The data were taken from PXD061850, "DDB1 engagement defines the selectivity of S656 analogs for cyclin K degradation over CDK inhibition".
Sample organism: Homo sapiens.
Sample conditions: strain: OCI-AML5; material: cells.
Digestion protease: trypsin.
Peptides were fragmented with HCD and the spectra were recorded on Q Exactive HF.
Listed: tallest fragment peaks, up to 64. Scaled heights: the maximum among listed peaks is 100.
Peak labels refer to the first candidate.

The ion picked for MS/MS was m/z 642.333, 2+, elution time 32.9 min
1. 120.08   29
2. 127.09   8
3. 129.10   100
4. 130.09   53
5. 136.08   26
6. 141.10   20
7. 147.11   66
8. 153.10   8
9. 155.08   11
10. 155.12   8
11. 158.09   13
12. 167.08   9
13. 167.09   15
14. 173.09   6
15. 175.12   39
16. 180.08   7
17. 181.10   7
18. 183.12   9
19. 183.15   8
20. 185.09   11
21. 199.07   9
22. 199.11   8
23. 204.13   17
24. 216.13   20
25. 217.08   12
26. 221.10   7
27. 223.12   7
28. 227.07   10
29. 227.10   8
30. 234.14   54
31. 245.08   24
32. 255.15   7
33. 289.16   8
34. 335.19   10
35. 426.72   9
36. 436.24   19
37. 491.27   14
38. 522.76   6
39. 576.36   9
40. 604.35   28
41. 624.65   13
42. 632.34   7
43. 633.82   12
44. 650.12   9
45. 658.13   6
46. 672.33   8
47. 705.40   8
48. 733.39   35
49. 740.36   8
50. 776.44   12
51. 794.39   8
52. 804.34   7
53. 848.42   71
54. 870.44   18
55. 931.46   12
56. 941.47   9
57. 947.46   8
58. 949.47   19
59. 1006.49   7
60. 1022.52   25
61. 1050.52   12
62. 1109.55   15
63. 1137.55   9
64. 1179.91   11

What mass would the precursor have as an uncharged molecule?
1282.651 Da, calculated as (m/z − 1.00728) × 2.

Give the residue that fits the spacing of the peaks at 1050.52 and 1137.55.
It works out to 87.03, which fits serine (S) (residue mass 87.03).

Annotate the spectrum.
147.11 y1 +K; 234.14 y2 +S; 335.19 y3 +T; 436.24 y4 +T; 947.46 y9; 522.76 y10++ +P; 183.12 b1 +[Delta:H(2)C(2)]-R; 491.27 b5; 604.35 b6 +L; 733.39 b7 +E; 848.42 b8 +D; 949.47 b9 +T; 1050.52 b10 +T; 1137.55 b11 +S; 129.10 y1-H2O; 130.09 y1-NH3; 216.13 y2-H2O; 223.12 b2-NH3; 931.46 b9-H2O; 576.36 a6; 705.40 a7; 1022.52 a10; 1109.55 a11; 633.82 parent-NH3++; 127.09 int. GP-CO; 155.08 int. GP; 199.07 int. DT-H2O; 217.08 int. DT; 227.07 int. ED-H2O; 245.08 int. ED

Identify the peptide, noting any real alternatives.
1. [Delta:H(2)C(2)]-RGPPGLEDTTSK	85%

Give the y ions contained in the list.
y1, y2, y3, y4, y9 and y10.